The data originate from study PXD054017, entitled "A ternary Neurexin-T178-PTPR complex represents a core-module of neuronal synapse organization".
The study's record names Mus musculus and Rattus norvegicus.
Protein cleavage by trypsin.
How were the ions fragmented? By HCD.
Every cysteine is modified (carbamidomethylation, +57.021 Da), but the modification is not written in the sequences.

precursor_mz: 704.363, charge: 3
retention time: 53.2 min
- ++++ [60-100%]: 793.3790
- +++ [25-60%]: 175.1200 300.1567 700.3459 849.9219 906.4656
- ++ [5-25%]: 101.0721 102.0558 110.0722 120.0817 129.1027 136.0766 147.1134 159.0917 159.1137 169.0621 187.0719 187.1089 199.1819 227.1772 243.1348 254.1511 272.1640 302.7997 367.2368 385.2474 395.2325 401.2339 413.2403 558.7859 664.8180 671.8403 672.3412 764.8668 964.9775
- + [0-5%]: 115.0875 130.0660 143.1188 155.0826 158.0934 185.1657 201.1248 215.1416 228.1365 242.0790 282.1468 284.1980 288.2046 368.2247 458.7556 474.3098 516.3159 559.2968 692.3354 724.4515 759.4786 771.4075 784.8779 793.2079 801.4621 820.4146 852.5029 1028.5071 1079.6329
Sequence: EGILLGEGPEAEDREEVLR
Confidence: 99%
Modified residues: none | Elemental formula: C89H147N25O34 | Calculated mass: 2110.0542 Da | Source protein: Twinkle mtDNA helicase (Twnk, A0ABK0LFN5) | Taxon: Rattus norvegicus | Neutral mass: 2110.067 Da | Order not shown by the fragments: E1-G2, P9-E10, A11-D13, R14-E15, E16-V17
Ion assignments: 102.0558 a_1 | 155.0826 int. GP | 158.0934 y_1-NH3 | 169.0621 b_2-H2O | 175.1200 y_1 | 187.0719 b_2 | 199.1819 int. IL-CO | 227.1772 int. IL | 272.1640 a_3 | 282.1468 b_3-H2O | 284.1980 int. GIL | 288.2046 y_2 | 300.1567 b_3 | 385.2474 a_4 | 395.2325 b_4-H2O | 401.2339 y_6++ | 413.2403 b_4 | 516.3159 y_4 | 558.7859 y_9++ | 671.8403 y_11++ | 672.3412 y_11++ isotope | 700.3459 y_12++ | 764.8668 y_13++ | 793.3790 y_14++ | 801.4621 y_6 | 849.9219 y_15++ | 906.4656 y_16++ | 1028.5071 y_8-NH3